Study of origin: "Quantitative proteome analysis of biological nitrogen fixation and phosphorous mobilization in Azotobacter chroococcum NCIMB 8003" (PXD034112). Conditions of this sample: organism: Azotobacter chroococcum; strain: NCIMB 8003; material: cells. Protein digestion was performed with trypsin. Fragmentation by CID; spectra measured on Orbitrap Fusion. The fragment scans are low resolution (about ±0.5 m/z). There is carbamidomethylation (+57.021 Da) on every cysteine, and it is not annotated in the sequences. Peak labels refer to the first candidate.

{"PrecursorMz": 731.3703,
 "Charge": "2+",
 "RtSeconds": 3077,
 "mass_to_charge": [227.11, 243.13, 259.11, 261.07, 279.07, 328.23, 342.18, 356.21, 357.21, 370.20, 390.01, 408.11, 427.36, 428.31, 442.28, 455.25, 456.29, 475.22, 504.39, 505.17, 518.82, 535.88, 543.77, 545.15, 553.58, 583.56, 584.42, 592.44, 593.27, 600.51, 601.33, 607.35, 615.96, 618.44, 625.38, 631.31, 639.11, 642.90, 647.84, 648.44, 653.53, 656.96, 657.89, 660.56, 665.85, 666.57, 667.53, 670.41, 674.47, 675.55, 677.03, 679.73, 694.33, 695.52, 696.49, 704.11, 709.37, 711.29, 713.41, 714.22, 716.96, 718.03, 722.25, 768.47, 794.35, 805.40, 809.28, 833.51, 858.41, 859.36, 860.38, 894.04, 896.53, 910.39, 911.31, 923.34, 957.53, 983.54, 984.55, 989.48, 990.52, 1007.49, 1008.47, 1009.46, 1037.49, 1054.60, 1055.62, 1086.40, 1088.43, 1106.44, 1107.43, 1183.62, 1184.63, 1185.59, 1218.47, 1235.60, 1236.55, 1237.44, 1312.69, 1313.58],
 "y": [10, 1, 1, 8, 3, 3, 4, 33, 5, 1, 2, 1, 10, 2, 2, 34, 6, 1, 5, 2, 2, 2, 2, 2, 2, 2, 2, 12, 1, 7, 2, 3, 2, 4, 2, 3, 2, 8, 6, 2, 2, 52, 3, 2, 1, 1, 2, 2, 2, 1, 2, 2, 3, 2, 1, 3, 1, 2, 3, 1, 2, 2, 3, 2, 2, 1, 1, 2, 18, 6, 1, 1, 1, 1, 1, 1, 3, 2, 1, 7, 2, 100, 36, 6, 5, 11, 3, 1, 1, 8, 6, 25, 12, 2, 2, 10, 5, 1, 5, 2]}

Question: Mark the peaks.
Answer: 1007.49 is y9, 656.96 is b12++, 1008.47 is y9 isotope, 455.25 is b4, 356.21 is b3, 1183.62 is b11, 1184.63 is b11 isotope, 592.44 is b11++, 1054.60 is b10, 227.11 is b2, 427.36 is a4, 1235.60 is y11, 261.07 is y2-H2O, 1106.44 is y10, 989.48 is y9-H2O, 456.29 is b4 isotope, 1107.43 is y10 isotope, 357.21 is b3 isotope, 504.39 is y9++, 1236.55 is y11 isotope, 1037.49 is b10-NH3, 1312.69 is b12, 618.44 is y11++, 1055.62 is b10 isotope, 279.07 is y2, 328.23 is a3, 694.33 is y6, 983.54 is b9, 990.52 is y9-H2O isotope, 768.47 is b7, 653.53 is b6, 1313.58 is b12 isotope, 984.55 is b9 isotope

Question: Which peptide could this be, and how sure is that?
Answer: LIEVPTDKSAEEM
Estimated probability: 99%

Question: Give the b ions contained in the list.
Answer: b2, b3, b4, b6, b7, b9, b10, b11 and b12.

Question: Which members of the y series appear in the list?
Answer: y2, y6, y9, y10 and y11.

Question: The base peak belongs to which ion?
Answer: That's y9 at m/z 1007.49, in other words the last 9 residues (PTDKSAEEM), charge 1+.

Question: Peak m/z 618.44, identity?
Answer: m/z 618.44 is due to y11++, that is, the last 11 residues (EVPTDKSAEEM), charge 2+.